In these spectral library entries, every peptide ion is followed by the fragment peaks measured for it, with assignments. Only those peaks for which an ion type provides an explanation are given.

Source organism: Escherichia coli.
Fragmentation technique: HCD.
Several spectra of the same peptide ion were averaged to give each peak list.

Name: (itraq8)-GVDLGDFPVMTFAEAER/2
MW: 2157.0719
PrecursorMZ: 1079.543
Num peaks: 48
104.054 2 immonium M
157.109 2 y1-H2O
158.093 6 y1-NH3
169.135 7 internal PV-CO
175.120 55 y1
197.130 7 internal PV
201.088 5 internal AE
229.120 2 internal DL
249.125 2 internal TF
272.126 2 internal AEA
304.164 5 y2
305.211 13 tag ion
328.171 4 internal PVM
358.179 3 y3-NH3
362.233 75 b1
375.201 26 y3
401.168 3 internal DLGD
429.220 4 internal PVMT
433.307 29 a2
461.302 36 b2
504.246 5 y4
575.281 7 y5
576.331 100 b3
661.420 5 a4
689.415 17 b4
722.351 8 y6
746.437 9 b5
823.399 9 y7
843.451 2 b6-H2O
861.463 55 b6
954.437 9 y8
980.540 5 a7
1008.532 22 b7
1070.548 7 precursor-H2O^2
1105.588 3 b8
1106.574 2 b8 isotope
1133.544 2 y10-NH3
1150.563 36 y10
1204.659 7 b9
1297.633 65 y11
1335.699 2 b10
1395.648 2 y12-NH3
1412.662 7 y12
1469.682 23 y13
1582.770 33 y14
1680.770 2 y15-NH3
1697.793 18 y15
1796.851 6 y16
Est. probability: 99%

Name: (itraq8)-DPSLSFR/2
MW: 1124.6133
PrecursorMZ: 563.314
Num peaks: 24
157.109 2 y1-H2O
158.093 8 y1-NH3
175.120 26 y1
280.165 3 internal PSL-H2O
298.176 2 internal PSL
305.162 5 y5^2
305.210 10 tag ion
322.187 2 y2
385.210 4 internal PSLS
392.194 4 y3-NH3
409.222 3 y3
420.237 71 b1
505.280 2 y4-NH3
522.305 2 y4
554.306 2 precursor-H2O^2
586.312 3 b3-H2O
604.320 5 b3
609.337 3 y5
688.377 8 y6-H2O
689.370 6 y6-NH3
706.390 100 y6
717.402 2 b4
786.430 3 b5-H2O
804.420 3 b5
Est. probability: 99%

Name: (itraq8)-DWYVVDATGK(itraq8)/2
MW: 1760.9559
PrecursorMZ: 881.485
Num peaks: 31
136.076 5 immonium Y
159.092 2 immonium W
286.141 2 internal VDA
305.211 13 tag ion
322.157 2 internal WY-CO
350.151 2 internal WY
420.238 100 b1
451.316 13 y1
508.338 15 y2
578.323 12 a2
606.318 25 b2
609.386 11 y3
680.424 22 y4
741.386 14 a3
751.373 2 b3-H2O
769.381 38 b3
795.449 13 y5
840.456 5 a4
868.450 30 b4
872.480 3 precursor-H2O^2
894.518 13 y6
939.524 2 a5
967.517 12 b5
993.584 10 y7
1082.545 20 b6
1153.577 7 b7
1156.650 7 y8
1236.623 2 b8-H2O
1254.628 3 b8
1311.658 2 b9
1342.729 8 y9
Est. probability: 99%

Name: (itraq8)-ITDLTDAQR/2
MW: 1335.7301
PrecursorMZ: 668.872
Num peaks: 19
101.072 15 immonium Q
157.110 4 y1-H2O
158.093 18 y1-NH3
159.093 3 y1-NH3 isotope
175.121 100 y1
286.154 11 y2-NH3
305.212 43 tag ion
312.157 3 internal TDL-H2O
330.168 8 internal TDL
357.190 6 y3-NH3
374.218 96 y3
390.302 15 a1
418.297 63 b1
519.347 5 b2
590.296 12 y5
703.380 51 y6
818.408 16 y7
901.447 3 y8-H2O
963.539 19 b6
Est. probability: 99%